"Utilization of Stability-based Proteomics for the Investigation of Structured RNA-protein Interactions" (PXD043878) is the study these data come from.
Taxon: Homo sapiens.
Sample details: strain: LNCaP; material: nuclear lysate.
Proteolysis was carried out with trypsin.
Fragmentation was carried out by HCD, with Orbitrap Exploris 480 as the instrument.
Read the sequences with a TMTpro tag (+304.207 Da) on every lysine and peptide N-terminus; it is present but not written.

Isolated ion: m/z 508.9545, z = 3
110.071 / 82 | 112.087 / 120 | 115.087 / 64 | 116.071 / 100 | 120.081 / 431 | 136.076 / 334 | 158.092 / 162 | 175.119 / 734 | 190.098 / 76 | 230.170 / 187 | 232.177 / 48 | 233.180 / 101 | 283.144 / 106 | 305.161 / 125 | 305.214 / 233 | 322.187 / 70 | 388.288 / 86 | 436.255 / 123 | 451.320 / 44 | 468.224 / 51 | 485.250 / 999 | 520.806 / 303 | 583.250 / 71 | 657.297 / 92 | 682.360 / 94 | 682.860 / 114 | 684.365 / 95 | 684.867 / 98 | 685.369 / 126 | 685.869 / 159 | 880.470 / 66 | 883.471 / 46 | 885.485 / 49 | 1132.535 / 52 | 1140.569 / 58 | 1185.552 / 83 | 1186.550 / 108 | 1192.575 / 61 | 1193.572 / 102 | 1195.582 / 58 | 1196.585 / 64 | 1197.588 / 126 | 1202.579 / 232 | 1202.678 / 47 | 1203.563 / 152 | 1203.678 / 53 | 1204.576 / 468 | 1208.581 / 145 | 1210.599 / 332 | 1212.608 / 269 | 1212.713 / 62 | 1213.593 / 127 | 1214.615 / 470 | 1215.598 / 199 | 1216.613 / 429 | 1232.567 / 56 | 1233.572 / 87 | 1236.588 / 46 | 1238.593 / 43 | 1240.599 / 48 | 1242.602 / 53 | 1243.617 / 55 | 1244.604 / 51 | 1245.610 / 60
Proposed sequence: MKGDYFR
Confidence: almost certain, 99%
PTMs: only the fixed ones
Chemical formula: C57[13C]14H111N13[15N]4O17S
Calculated mass: 1523.8416 Da
Mass error: +0.1 ppm
Share of listed intensity explained: 40%
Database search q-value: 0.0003
Observed mass: 1523.842 Da
Stretches of unproven order: G3-D4
Explained peaks:
110.071 / 82 = unknown | 112.087 / 120 = immonium R-17 | 115.087 / 64 = unknown | 116.071 / 100 = unknown | 120.081 / 431 = immonium F | 136.076 / 334 = immonium Y | 158.092 / 162 = y1-17 | 175.119 / 734 = y1 | 190.098 / 76 = unknown | 230.170 / 187 = unknown | 232.177 / 48 = unknown | 233.180 / 101 = unknown | 283.144 / 106 = unknown | 305.161 / 125 = y2-17 | 305.214 / 233 = cleaved tag | 322.187 / 70 = y2 | 388.288 / 86 = unknown | 436.255 / 123 = b1 | 451.320 / 44 = unknown | 468.224 / 51 = y3-17 | 485.250 / 999 = y3 | 520.806 / 303 = b4^2 | 583.250 / 71 = y4-17 | 657.297 / 92 = y5 | 682.360 / 94 = unknown | 682.860 / 114 = unknown | 684.365 / 95 = unknown | 684.867 / 98 = unknown | 685.369 / 126 = unknown | 685.869 / 159 = unknown | 880.470 / 66 = unknown | 883.471 / 46 = unknown | 885.485 / 49 = unknown | 1132.535 / 52 = unknown | 1140.569 / 58 = unknown | 1185.552 / 83 = unknown | 1186.550 / 108 = unknown | 1192.575 / 61 = unknown | 1193.572 / 102 = unknown | 1195.582 / 58 = unknown | 1196.585 / 64 = unknown | 1197.588 / 126 = unknown | 1202.579 / 232 = unknown | 1202.678 / 47 = unknown | 1203.563 / 152 = unknown | 1203.678 / 53 = b5 | 1204.576 / 468 = unknown | 1208.581 / 145 = unknown | 1210.599 / 332 = unknown | 1212.608 / 269 = unknown | 1212.713 / 62 = unknown | 1213.593 / 127 = unknown | 1214.615 / 470 = unknown | 1215.598 / 199 = unknown | 1216.613 / 429 = unknown | 1232.567 / 56 = unknown | 1233.572 / 87 = unknown | 1236.588 / 46 = unknown | 1238.593 / 43 = unknown | 1240.599 / 48 = unknown | 1242.602 / 53 = unknown | 1243.617 / 55 = unknown | 1244.604 / 51 = unknown | 1245.610 / 60 = unknown